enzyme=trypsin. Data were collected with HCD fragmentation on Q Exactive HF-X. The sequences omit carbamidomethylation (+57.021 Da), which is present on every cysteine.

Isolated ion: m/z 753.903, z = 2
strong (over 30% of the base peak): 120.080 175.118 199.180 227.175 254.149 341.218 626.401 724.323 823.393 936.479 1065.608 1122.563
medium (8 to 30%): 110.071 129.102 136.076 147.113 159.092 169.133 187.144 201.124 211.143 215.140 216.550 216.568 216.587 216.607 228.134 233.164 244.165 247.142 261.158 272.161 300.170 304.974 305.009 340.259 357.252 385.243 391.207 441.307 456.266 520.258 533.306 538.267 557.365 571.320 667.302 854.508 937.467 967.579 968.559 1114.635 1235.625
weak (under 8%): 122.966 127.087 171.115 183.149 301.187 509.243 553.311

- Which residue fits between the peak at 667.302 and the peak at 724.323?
  Delta = 57.021; match: glycine (G) (residue mass 57.021).

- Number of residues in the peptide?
  It has 13 residues.

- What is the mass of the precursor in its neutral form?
  Multiplying (m/z − 1.00728) by 2 gives a neutral mass of 1505.791 Da.

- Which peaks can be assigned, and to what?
  175.118 [y1 +R], 538.267 [y4 +YAE], 667.302 [y5 +E], 724.323 [y6 +G], 823.393 [y7 +V], 936.479 [y8 +L], 1122.563 [y9 +W], 1235.625 [y10 +L], 272.161 [b3 +ASI], 385.243 [b4 +L], 571.320 [b5 +W], 520.258 [y4-H2O], 254.149 [b3-H2O], 553.311 [b5-H2O], 244.165 [a3], 136.076 [Imm-Y], 159.092 [Imm-W]

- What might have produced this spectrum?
  ASILWLVGEYAER, probability 0.99